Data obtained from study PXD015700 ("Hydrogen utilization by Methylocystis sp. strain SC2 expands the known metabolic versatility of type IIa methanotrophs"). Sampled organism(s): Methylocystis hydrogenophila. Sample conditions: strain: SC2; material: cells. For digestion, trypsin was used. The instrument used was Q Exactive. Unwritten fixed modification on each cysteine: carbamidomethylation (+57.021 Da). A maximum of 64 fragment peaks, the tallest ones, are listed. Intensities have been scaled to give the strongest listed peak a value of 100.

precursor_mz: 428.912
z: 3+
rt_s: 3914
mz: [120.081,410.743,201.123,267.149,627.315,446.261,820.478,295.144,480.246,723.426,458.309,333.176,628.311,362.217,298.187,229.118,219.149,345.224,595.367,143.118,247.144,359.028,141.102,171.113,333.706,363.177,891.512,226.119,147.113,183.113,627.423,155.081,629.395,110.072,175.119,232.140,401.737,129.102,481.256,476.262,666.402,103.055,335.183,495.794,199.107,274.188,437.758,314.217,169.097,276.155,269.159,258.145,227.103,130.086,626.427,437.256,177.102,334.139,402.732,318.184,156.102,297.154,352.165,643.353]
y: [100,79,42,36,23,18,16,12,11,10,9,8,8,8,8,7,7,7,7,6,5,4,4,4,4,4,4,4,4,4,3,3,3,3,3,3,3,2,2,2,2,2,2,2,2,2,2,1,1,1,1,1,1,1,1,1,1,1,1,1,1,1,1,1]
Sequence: FFVAPGAHIIGR
Chance of being right: 0.99
Not ruled out: none
Calculated mass: 1283.7139 Da
Backbone bonds with an ion: 10 of 11
Peak annotations: y1 (175.119), y2 (232.140), y3 (345.224), y4 (458.309), y5 (595.367), y5²⁺ (298.187), y6 (666.402), y6²⁺ (333.706), y7 (723.426), y7²⁺ (362.217), y8 (820.478), y8²⁺ (410.743), y9 (891.512), y9²⁺ (446.261), y10²⁺ (495.794), b2 (295.144), a2 (267.149), internal-AP-CO (141.102), internal-VA-CO (143.118), internal-PG (155.081), internal-AP (169.097), internal-VA (171.113), internal-FV-CO (219.149), internal-APG (226.119), internal-FV (247.144), internal-APGA (297.154), internal-FVA (318.184), internal-PGAH (363.177), internal-PGAHI (476.262), immonium H (110.072), immonium F (120.081)